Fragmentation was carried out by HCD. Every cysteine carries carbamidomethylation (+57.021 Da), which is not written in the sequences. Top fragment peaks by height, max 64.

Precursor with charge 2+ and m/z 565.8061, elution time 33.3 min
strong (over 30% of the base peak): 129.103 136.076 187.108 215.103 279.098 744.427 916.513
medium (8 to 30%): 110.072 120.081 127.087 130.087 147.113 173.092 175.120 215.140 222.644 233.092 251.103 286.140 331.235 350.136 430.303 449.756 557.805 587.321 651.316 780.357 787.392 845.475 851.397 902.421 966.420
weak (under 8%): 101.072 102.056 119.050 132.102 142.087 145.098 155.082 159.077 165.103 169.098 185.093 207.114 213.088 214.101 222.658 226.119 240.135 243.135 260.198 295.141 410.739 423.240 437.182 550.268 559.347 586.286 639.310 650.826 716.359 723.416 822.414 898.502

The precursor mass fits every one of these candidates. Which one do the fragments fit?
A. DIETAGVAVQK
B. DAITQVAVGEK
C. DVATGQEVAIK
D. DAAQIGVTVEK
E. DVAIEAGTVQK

C, which is DVATGQEVAIK. Matches (b and y ions) = 1 for A, 1 for B, 11 for C, 1 for D and 6 for E.

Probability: 0.99
Fragment annotation:
- 147.113: y1+
- 260.198: y2+
- 331.235: y3+
- 430.303: y4+
- 559.347: y5+
- 744.427: y7+
- 845.475: y8+
- 423.240: y8++
- 916.513: y9+
- 215.103: b2+
- 286.140: b3+
- 129.103: y1-H2O+
- 130.087: y1-NH3+
- 898.502: y9-H2O+
- 449.756: y9-H2O++
- 187.108: a2+
- 101.072: imm(Q)
- 102.056: imm(E)
Looks chimeric with: YDAETLM[Oxidation]DR, 2+, precursor 565.25. Ions: y1+ 175.120, b2+ 279.098, b3+ 350.136, y3+ 437.182, y4+ 550.268, y5+ 651.316, y6+ 780.357, y7+ 851.397, y8+ 966.420